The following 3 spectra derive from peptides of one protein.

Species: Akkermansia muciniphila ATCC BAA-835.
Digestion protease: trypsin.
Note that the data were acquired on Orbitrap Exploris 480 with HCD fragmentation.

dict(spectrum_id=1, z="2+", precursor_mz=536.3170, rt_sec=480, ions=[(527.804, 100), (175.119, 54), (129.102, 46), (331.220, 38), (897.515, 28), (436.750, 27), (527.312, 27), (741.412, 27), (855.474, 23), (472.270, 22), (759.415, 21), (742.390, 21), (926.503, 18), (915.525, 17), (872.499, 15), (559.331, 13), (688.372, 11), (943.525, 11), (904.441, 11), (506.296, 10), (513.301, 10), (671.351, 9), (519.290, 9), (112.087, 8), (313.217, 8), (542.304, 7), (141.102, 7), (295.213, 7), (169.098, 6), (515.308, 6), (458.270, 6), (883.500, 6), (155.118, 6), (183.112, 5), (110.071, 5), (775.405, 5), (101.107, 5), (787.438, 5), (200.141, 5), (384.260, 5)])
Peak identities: 175.119 is y1, 331.220 is y2, 559.331 is y4, 688.372 is y5, 759.415 is y6, 872.499 is y7, 436.750 is y7++, 943.525 is y8, 472.270 is y8++, 200.141 is b2, 384.260 is b4, 513.301 is b5, 741.412 is b7, 897.515 is b8, 542.304 is y4-NH3, 671.351 is y5-NH3, 742.390 is y6-NH3, 855.474 is y7-NH3, 926.503 is y8-NH3, 183.112 is b2-NH3, 295.213 is b3-H2O, 101.107 is a1, 527.312 is p-H2O++, 527.804 is p-NH3++, 112.087 is imm(R-NH3)
Proposed sequence: KALAEVERR
Confidence: almost certain, 99%

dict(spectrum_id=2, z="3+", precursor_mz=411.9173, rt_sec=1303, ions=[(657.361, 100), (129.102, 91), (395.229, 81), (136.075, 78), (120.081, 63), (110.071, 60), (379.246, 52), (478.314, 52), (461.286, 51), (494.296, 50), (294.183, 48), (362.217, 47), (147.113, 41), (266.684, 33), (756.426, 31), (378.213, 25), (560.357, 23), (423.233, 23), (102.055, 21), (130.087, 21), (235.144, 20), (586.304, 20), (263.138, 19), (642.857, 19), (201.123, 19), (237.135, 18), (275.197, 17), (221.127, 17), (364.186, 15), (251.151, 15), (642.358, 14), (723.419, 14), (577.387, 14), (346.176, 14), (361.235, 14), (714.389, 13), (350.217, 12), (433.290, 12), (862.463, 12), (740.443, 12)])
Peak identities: 147.113 is y1, 294.183 is y2, 395.229 is y3, 494.296 is y4, 657.361 is y5, 756.426 is y6, 379.246 is b3, 478.314 is b4, 577.387 is b5, 740.443 is b6, 129.102 is y1-H2O, 130.087 is y1-NH3, 361.235 is b3-H2O, 362.217 is b3-NH3, 461.286 is b4-NH3, 560.357 is b5-NH3, 723.419 is b6-NH3, 201.123 is int VT, 235.144 is int VY-CO, 237.135 is int HV, 251.151 is int LH, 263.138 is int VY, 346.176 is int YVT-H2O, 350.217 is int LHV, 364.186 is int YVT, 110.071 is imm(H), 120.081 is imm(F), 136.075 is imm(Y)
Proposed sequence: KLHVVYVTFK
Confidence: almost certain, 99%

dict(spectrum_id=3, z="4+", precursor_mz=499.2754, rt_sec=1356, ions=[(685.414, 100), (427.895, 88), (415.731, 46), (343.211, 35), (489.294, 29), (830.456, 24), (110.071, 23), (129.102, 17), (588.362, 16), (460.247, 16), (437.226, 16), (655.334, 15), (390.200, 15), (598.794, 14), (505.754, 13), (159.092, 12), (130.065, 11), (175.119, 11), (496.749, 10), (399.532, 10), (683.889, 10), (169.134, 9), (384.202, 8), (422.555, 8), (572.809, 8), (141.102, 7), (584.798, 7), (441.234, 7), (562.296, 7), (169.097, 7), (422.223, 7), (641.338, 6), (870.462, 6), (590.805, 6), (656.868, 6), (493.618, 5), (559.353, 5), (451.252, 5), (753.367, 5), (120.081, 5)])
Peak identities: 175.119 is y1, 489.294 is y3, 588.362 is y4, 685.414 is y5, 343.211 is y5++, 753.367 is b7, 441.234 is b8++, 505.754 is b9++, 598.794 is b10++, 399.532 is b10+++, 655.334 is b11++, 437.226 is b11+++, 496.749 is b9-H2O++, 110.071 is imm(H), 159.092 is imm(W)
Proposed sequence: HGSRSEVKEWLPVWKR
Confidence: almost certain, 99%

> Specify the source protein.
Glycosyl hydrolase family 98 putative carbohydrate binding module (Amuc_1438, B2UKY7).

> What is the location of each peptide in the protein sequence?
KLHVVYVTFK (85-94), KALAEVERR (456-464), HGSRSEVKEWLPVWKR (465-480).

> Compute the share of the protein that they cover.
5% of the protein: 35 of 639 residues.